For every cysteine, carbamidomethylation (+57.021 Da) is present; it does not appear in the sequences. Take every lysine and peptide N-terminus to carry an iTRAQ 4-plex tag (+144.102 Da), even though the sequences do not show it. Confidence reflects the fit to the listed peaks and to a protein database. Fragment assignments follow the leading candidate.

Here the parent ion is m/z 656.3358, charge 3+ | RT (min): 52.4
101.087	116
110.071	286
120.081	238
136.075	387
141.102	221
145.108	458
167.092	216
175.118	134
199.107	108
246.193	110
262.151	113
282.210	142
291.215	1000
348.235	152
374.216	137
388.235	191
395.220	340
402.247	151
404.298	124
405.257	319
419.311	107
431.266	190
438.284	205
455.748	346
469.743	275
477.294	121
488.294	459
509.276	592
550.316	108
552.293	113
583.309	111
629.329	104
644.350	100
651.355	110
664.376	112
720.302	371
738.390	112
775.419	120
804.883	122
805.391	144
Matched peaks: 291.22 [y1 +K] | 405.26 [y2 +N] | 552.29 [y3 +M(ox)] | 775.42 [b5] | 469.74 [b6 2+ +Y] | 583.31 [b8 2+ +LN] | 388.24 [y2-NH3] | 488.29 [y3-CH4SO] | 651.36 [y4-CH4SO] | 738.39 [y5-CH4SO] | 120.08 [immonium F] | 136.08 [immonium Y] | 145.11 [tag ion]
Best candidate: TRPEFYLNSYM(ox)NK
Estimated confidence: 0.99
Elemental formula: C83[13C]6H135N21[15N]2O25S
Error: -0.3 ppm
Matched intensity: 44%
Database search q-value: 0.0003
Taxon: Homo sapiens

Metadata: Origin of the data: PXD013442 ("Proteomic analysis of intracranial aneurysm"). This one is from Homo sapiens. The study examines the proteomic basis of intracranial aneurysm formation, rupture and subsequent cerebral vasospasm. Pooled brain vessel tissue and serum from three patient subgroups with intracranial aneurysm and a control group without cerebrovascular disorder were compared by iTRAQ labelling, with each run holding all four groups. Sample conditions: material: brain vessel tissue; groups in itraq mix: control and three intracranial aneurysm subgroups (pooled). Peptides were generated by digestion with trypsin. The instrument was LTQ Orbitrap, and the fragmentation method was HCD.